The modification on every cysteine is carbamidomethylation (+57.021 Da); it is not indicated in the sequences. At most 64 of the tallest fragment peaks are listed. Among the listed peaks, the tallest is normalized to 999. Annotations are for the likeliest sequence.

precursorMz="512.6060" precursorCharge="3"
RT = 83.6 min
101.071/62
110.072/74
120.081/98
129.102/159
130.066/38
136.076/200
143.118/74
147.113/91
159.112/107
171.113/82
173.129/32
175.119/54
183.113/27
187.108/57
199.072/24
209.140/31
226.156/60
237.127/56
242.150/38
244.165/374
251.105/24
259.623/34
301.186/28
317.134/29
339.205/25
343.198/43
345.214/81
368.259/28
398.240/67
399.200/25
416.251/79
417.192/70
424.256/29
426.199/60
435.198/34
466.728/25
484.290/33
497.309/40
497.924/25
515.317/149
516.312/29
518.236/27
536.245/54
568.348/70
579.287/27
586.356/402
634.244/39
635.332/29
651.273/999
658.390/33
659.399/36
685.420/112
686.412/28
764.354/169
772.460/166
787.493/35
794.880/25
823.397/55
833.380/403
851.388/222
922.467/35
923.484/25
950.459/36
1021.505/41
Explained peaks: 147.11: y1 | 244.17: y2 | 345.21: y3 | 416.25: y4 | 515.32: y5 | 586.36: y6 | 685.42: y7 | 772.46: y8 | 435.20: b3 | 536.25: b4 | 651.27: b5 | 764.35: b6 | 851.39: b7 | 426.20: b7^2+ | 950.46: b8 | 1021.51: b9 | 129.10: y1-H2O | 226.16: y2-H2O | 398.24: y4-H2O | 497.31: y5-H2O | 568.35: y6-H2O | 417.19: b3-H2O | 518.24: b4-H2O | 259.62: b4-H2O^2+ | 634.24: b5-NH3 | 317.13: b5-H2O^2+ | 833.38: b7-H2O | 466.73: b8-H2O^2+ | 823.40: a7 | 922.47: a8 | 143.12: int(VA-CO) | 159.11: int(SV-CO) | 171.11: int(VA) | 187.11: int(SV) | 242.15: int(AVA) | 343.20: int(AVAT) | 136.08: imm Y
Shortlist:
1) RDYTDISVAVATPK (prob. 99%)
Modified residues: none
Molecular formula: C67H110N18O23
Monoisotopic mass: 1534.7991 Da
Intensity explained: 83%
Cleavages seen: 11 of 13
From protein: Dihydrolipoyllysine-residue succinyltransferase component of 2-oxoglutarate dehydrogenase complex, mitochondrial (KGD2, P19262)
Residues: 323-336
Cleavage: one end was not made by the enzyme

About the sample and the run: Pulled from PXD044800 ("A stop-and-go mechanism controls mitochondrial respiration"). The material is from Saccharomyces cerevisiae. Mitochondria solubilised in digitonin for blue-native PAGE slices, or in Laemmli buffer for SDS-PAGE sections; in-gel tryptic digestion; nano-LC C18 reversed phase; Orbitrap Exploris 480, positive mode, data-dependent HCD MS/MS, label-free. Sample conditions: material: mitochondria. Proteolytic enzyme: trypsin. Tandem mass spectra were obtained on Orbitrap Exploris 480.